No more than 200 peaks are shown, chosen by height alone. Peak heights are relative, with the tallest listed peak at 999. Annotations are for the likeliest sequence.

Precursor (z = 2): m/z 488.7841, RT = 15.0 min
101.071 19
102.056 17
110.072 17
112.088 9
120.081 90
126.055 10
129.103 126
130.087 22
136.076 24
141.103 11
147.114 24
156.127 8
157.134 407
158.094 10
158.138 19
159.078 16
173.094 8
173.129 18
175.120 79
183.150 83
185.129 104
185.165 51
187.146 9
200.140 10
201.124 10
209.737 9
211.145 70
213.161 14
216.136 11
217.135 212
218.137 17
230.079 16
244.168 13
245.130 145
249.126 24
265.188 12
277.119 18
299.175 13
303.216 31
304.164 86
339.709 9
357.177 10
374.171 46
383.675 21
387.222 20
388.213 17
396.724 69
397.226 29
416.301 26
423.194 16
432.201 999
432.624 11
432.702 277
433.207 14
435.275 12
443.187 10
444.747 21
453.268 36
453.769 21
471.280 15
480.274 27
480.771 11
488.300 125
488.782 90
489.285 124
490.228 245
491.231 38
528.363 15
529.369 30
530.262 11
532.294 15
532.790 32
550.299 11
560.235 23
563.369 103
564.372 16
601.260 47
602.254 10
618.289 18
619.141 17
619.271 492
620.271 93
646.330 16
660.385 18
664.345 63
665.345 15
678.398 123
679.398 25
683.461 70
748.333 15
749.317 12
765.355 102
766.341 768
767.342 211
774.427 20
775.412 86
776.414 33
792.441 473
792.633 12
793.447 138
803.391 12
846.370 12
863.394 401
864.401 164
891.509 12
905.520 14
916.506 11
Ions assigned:
mz,ion
147.114,y1
303.216,y2
416.301,y3
563.369,y4
678.398,y5
792.441,y6
396.724,y6^2
905.520,y7
453.268,y7^2
185.129,b2
299.175,b3
129.103,y1-H2O
130.087,y1-NH3
660.385,y5-H2O
774.427,y6-H2O
775.412,y6-NH3
388.213,y6-NH3^2
157.134,a2
480.274,parent-NH3^2
488.782,parent^2
532.294,int DFIR
112.088,immonium R-NH3
120.081,immonium F
158.138,a2 M+1
397.226,y6^2 M+1
453.769,y7^2 M+1
480.771,parent-NH3^2 M+1
564.372,y4 M+1
679.398,y5 M+1
776.414,y6-NH3 M+1
793.447,y6 M+1
Top hit: AINDFIRK
Chance of being right: 99%
Not ruled out: nothing close
Modifications: none
Chemical formula: C44H73N13O12
Precursor error: +3.6 ppm
Share of listed intensity explained: 28%
Protein match: Uroporphyrinogen decarboxylase (DEACI_1567, A0A8S0WN06)
Residues: 247-254
Taxon: Acididesulfobacillus acetoxydans
Residues whose order the peaks leave open: none
Another precursor seems to contribute: IPFEGEER, 2+, precursor 488.74. Ions: y1 175.120, b2 211.145, y2 304.164, y3 433.207, y4 490.228, y5 619.271, y6 766.341, y7 863.394

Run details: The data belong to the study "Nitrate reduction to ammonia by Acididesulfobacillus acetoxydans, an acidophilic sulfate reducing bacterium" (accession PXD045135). Sample from Acididesulfobacillus acetoxydans. Sample details: strain: DSM 29876; material: cells; medium: anoxic basal medium with glycerol and yeast extract; time: mid-exponential phase; treatment: sulfate as electron acceptor (20 mM sulfate). Digestion: trypsin. MS instrument: Orbitrap Exploris 480 | fragmentation: HCD.